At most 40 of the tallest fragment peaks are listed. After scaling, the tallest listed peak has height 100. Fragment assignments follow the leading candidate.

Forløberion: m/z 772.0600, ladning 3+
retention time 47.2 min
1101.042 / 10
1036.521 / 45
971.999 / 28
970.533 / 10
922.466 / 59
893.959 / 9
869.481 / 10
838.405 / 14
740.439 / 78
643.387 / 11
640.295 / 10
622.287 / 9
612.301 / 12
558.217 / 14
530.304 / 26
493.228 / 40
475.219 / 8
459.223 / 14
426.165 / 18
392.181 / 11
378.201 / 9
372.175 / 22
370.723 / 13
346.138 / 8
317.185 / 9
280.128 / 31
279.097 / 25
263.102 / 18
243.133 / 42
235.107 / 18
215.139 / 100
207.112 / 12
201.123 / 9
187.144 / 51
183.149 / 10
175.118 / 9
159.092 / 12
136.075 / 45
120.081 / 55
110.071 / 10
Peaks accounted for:
175.12 y1
530.30 y5
643.39 y6
740.44 y7
370.72 y7(2+)
869.48 y8
970.53 y9
893.96 y16(2+)
922.47 y17(2+)
972.00 y18(2+)
1036.52 y19(2+)
1101.04 y20(2+)
243.13 b2
372.18 b3
215.14 a2
136.08 immonium Y
Suggested sequence: LEEVGAERAPEYTEPLGGLQR
Est. probability: 99%
Mods: none
Chemical formula: C100H160N28O35
Calculated mass: 2313.1601 Da
Precursor mass error: -0.8 ppm
Bonds covered: 11 of 20
Source protein: Breast cancer metastasis-suppressor 1 (BRMS1, Q9HCU9)
Residues: 90-110
Species: Homo sapiens
Observed mass: 2313.158 Da
Order taken from the database: A6-Y12, G17-Q20

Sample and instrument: Material from Homo sapiens was analysed. Conditions of this sample: strain: HEK293; material: cells; extract: total proteome; method: SILAC labelling; fraction: 01. Proteins were subjected to digestion with trypsin. Spectra were acquired by HCD fragmentation.